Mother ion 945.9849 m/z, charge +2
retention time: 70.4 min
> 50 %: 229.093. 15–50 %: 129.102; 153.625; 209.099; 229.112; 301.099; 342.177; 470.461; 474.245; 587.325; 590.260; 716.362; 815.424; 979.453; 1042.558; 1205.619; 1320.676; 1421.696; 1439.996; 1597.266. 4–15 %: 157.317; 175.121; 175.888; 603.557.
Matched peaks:
175.12 → y1
229.09 → b2
342.18 → b3
474.25 → y5
587.33 → y6
716.36 → y7
815.42 → y8
1042.56 → y10
1205.62 → y11
1320.68 → y12
1421.70 → y13
Leading candidate: NNLKTDYNLVELGGANR
Confidence in the match: 0.99
Alternative assignments: nothing close
Calculated mass: 1889.9595 Da | Error: -2.3 ppm | Explained intensity: 58% | Cleavages seen: 11 of 16 | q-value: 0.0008 | Order taken from the database: N8-L9, G13-N16

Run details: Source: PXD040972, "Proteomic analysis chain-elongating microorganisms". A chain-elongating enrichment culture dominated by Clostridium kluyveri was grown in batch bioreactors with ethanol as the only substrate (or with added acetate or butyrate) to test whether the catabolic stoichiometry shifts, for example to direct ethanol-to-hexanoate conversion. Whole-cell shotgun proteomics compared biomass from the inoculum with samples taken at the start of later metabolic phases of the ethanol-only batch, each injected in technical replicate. Protease used: trypsin. Spectra from Q Exactive, fragmentation method HCD.